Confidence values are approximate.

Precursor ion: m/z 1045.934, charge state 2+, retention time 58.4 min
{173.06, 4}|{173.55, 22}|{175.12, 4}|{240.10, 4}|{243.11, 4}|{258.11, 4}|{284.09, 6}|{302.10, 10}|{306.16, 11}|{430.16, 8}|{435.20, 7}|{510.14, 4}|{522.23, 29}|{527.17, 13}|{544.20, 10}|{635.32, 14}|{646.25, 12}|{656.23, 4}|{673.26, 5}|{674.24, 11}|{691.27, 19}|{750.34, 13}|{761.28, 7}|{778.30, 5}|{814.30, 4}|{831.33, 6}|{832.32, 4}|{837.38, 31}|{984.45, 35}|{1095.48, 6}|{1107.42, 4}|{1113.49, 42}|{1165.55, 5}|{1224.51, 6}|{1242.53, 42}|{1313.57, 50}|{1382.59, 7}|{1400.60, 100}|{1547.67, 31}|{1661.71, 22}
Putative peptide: DGEQNFSAEEFSDISEMR
Confidence: almost certain
PTMs: none | Monoisotopic mass: 2089.8535 Da | Intensity explained: 92% | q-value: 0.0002 | From protein: Nck-associated protein 1-like (Nckap1l, Q8K1X4) | Precursor neutral mass: 2089.853 Da | Residues the ladder does not order: D1-G2
Fragment assignments: 173.06 is b2, 175.12 is y1, 240.10 is internal EQ-H2O, 243.11 is internal QN, 258.11 is internal EQ, 284.09 is b3-H2O, 302.10 is b3, 306.16 is y2, 430.16 is b4, 435.20 is y3, 522.23 is y4, 527.17 is b5-NH3, 544.20 is b5, 635.32 is y5, 673.26 is b6-H2O, 674.24 is b6-NH3, 691.27 is b6, 750.34 is y6, 761.28 is b7-NH3, 778.30 is b7, 831.33 is b8-H2O, 832.32 is b8-NH3, 837.38 is y7, 984.45 is y8, 1095.48 is y9-H2O, 1107.42 is b10, 1113.49 is y9, 1224.51 is y10-H2O, 1242.53 is y10, 1313.57 is y11, 1382.59 is y12-H2O, 1400.60 is y12, 1547.67 is y13, 1661.71 is y14

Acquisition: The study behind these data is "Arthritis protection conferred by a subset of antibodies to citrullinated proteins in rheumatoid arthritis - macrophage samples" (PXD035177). The origin of the sample is Mus musculus. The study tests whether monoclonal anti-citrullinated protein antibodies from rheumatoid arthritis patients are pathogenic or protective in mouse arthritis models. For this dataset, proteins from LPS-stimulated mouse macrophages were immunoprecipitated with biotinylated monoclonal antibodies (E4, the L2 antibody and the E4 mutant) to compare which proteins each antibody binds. The sample: material: macrophage protein extract; treatment: LPS stimulation overnight; dose: 500 ng/ml LPS; extract: immunoprecipitation with biotinylated monoclonal antibody. Digestion enzyme: trypsin. MS instrument: Orbitrap Fusion Lumos | fragmentation: HCD.